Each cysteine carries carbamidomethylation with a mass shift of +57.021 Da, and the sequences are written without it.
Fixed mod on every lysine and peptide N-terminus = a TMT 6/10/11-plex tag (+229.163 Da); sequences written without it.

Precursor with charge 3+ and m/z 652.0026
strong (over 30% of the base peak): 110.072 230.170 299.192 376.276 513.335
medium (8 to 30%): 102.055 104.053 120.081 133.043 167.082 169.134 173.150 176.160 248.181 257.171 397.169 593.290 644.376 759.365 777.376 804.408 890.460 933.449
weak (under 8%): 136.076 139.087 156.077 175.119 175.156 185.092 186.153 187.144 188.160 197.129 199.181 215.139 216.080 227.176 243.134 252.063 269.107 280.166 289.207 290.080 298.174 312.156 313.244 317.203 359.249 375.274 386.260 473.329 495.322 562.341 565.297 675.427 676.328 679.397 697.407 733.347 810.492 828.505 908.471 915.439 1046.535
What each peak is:
376.276: y1
230.170: whole tag
513.335: y2
110.072: imm H
397.169: b1
133.043: imm C(cam)
644.376: y3
804.408: y4
102.055: imm E
593.290: b3
890.460: b6-H2O
777.376: b5-H2O
257.171: y2++
169.134: internal PV-CO
933.449: y5
104.053: imm M
676.328: b4-H2O
1046.535: y6
810.492: b6-H3PO4
243.134: internal LE
697.407: b5-H3PO4
298.174: internal PVT
215.139: internal TL
197.129: internal PV
187.144: internal TL-CO
495.322: y2-H2O
290.080: internal EC
908.471: b6
915.439: y5-H2O
280.166: internal PVT-H2O
199.181: internal LL-CO
565.297: a3
359.249: y1-NH3
227.176: internal LL
269.107: internal MH
First choice: S[Phospho]PVTTLLECMHK [confident]
PTMs: phosphorylation on S1
Theoretical neutral mass: 1952.9871 Da
Intensity explained: 70%
Protein: Double-stranded RNA-specific adenosine deaminase (ADAR, P55265)
Position in protein: 614-625

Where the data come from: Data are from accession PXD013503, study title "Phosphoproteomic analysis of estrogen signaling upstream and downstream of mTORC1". organism=Homo sapiens. Spectrometer: Q Exactive.